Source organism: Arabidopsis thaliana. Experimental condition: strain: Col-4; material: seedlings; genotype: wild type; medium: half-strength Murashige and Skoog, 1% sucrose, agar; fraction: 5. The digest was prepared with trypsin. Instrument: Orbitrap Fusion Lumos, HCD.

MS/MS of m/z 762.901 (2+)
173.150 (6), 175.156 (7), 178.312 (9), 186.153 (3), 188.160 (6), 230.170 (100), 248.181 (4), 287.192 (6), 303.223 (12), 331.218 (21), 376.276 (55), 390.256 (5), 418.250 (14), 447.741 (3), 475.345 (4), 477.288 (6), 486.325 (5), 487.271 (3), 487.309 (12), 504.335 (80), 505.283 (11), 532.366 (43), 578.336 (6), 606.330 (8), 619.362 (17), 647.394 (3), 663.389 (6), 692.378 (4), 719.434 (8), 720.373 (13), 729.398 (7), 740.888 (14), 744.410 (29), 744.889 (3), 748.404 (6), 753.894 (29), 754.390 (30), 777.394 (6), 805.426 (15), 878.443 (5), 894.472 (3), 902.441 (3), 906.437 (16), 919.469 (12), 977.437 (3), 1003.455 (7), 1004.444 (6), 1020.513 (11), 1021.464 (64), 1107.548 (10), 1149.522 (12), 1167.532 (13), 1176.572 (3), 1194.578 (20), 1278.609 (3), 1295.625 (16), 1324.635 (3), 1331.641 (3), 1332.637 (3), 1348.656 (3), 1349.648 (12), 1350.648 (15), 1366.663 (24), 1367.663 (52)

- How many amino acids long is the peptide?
  10 residues in total.

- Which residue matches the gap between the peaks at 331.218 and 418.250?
  The separation is 87.032, consistent with serine (S) at residue mass 87.032.

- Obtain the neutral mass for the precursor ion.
  The calculation (m/z − 1.00728) × 2 returns 1523.787 Da.

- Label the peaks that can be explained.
    376.276 y1 +K(+229.16)
  504.335 y2 +Q
  619.362 y3 +D
  748.404 y4 +E
  805.426 y5 +G
  919.469 y6 +N
  1020.513 y7 +T
  1107.548 y8 +S
  1194.578 y9 +S
  331.218 b1 +(+229.16)-T
  418.250 b2 +S
  505.283 b3 +S
  606.330 b4 +T
  720.373 b5 +N
  777.394 b6 +G
  906.437 b7 +E
  1021.464 b8 +D
  1149.522 b9 +Q
  486.325 y2-18
  487.309 y2-17
  902.441 y6-17
  1176.572 y9-18
  487.271 b3-18
  1003.455 b8-18
  1004.444 b8-17
  303.223 a1
  390.256 a2
  477.288 a3
  578.336 a4
  692.378 a5
  878.443 a7
  753.894 precursor-18^2+
  754.390 precursor-17^2+
  230.170 cleaved tag

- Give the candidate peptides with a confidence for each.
  (+229.16)-TSSTNGEDQK(+229.16) [0.99]

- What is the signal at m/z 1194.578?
  m/z 1194.578 is assigned as y9, that is, the last 9 residues (SSTNGEDQK), charge 1+.

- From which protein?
  Caffeoyl-CoA O-methyltransferase 1 (CCOAOMT1, O49499), residues 11 to 20.

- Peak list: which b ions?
  b1, b2, b3, b4, b5, b6, b7, b8 and b9.

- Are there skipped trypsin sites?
  The peptide contains none.